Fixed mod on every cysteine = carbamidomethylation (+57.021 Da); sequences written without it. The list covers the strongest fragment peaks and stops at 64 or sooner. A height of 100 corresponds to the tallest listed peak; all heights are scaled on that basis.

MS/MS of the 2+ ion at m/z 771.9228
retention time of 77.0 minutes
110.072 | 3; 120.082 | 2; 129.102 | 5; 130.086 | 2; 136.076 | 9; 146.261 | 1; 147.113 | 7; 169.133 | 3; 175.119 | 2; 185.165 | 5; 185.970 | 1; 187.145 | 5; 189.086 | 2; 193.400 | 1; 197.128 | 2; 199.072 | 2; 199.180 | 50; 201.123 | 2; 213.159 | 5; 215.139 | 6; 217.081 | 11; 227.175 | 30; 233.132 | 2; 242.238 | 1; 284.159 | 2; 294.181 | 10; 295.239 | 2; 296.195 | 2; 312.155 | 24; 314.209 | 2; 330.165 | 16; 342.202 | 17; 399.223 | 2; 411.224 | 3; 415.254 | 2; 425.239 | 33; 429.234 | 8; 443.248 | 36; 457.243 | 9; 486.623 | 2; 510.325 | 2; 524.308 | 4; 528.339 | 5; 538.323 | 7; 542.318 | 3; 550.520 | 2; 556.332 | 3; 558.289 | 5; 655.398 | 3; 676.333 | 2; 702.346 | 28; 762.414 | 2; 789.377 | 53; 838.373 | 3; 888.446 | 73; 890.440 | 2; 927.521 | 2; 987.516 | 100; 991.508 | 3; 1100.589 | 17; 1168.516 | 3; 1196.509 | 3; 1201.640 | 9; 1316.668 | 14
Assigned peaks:
147.113 → y1
294.181 → y2
457.243 → y3
558.289 → y4
702.346 → y6
789.377 → y7
888.446 → y8
987.516 → y9
1100.589 → y10
1201.640 → y11
1316.668 → y12
227.175 → b2
342.202 → b3
443.248 → b4
556.332 → b5
655.398 → b6
129.102 → y1-H2O
130.086 → y1-NH3
425.239 → b4-H2O
538.323 → b5-H2O
199.180 → a2
314.209 → a3
415.254 → a4
528.339 → a5
185.165 → int IV-CO
187.145 → int TI-CO
189.086 → int ST
197.128 → int TI-H2O
199.072 → int DT-H2O
213.159 → int IV
215.139 → int TI
217.081 → int DT
312.155 → int LDT-H2O
330.165 → int LDT
429.234 → int DTIV
120.082 → imm. F
136.076 → imm. Y
Leading candidate: LLDTIVVSGSTYFK [99%]
Chemical formula: C72H115N15O22
Error: -2.0 ppm
Explained intensity: 91%
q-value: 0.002
Protein match: MIP05510p (CG12973, Q9VP43)
Organism: Drosophila melanogaster
Measured neutral mass: 1541.831 Da
Cleavage: one end was not made by the enzyme
Order not fixed by the main ion series: G9-S10

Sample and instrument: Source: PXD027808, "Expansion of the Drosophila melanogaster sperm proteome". Sample: Drosophila melanogaster. Sample details: strain: w1118; material: sperm from seminal vesicles; time: 7 days old; medium: cornmeal medium. Enzymatic digestion was performed using trypsin. Instrument used: Q Exactive.